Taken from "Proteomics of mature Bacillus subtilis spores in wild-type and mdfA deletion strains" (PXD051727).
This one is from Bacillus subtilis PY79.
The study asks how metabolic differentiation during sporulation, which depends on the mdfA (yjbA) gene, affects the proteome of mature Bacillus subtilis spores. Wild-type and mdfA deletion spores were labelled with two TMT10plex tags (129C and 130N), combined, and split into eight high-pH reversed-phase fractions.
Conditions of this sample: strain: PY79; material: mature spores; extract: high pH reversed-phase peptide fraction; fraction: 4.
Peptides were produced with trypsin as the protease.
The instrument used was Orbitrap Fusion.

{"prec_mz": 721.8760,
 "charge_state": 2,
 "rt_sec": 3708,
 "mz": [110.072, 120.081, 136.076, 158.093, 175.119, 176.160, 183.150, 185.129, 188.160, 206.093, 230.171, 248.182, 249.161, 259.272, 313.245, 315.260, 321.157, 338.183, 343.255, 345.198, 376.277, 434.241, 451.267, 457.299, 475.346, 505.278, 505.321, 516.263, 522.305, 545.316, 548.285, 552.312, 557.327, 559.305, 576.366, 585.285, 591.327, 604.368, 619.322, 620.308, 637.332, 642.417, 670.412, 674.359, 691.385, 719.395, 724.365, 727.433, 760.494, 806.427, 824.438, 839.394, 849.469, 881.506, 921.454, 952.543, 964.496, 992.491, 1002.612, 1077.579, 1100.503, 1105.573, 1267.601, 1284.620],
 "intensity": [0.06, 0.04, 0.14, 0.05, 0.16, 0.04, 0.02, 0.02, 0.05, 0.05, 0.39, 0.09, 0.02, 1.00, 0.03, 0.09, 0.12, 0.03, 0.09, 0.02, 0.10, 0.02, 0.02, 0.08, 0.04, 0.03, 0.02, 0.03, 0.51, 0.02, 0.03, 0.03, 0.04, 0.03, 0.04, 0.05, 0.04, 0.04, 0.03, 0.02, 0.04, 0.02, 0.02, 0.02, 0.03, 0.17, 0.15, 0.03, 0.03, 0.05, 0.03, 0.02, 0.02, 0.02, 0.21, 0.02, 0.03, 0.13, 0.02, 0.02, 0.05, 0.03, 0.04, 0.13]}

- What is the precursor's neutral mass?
  Multiplying (m/z − 1.00728) by 2 gives a neutral mass of 1441.737 Da.

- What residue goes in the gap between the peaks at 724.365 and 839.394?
  Observed difference: 115.029. Matching residue: aspartate (D). Residue mass: 115.027.

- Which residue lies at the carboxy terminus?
  Arginine, i.e. R.

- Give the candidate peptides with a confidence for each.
    [TMT6plex]-LNFDTGIYDR (probable, 90%)
  [TMT6plex]-LNFDTGIDYR (outside chance, 5%)

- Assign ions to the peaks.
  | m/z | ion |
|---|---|
| 120.08 | immonium F |
| 136.08 | immonium Y |
| 158.09 | y1-NH3 |
| 175.12 | y1 |
| 230.17 | whole tag |
| 315.26 | a1 |
| 343.26 | b1 |
| 457.30 | b2 |
| 548.29 | y4-H2O |
| 604.37 | b3 |
| 719.40 | b4 |
| 724.37 | y6 |
| 839.39 | y7 |
| 1100.50 | y9 |

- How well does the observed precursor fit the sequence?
  The theoretical m/z is 721.8775, which gives an error of -2.1 ppm.

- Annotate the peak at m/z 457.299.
  The signal at m/z 457.299 is annotated b2: the first 2 residues (LN), charge 1+.

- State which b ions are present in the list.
  b1, b2, b3 and b4.

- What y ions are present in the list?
  y1, y6, y7 and y9.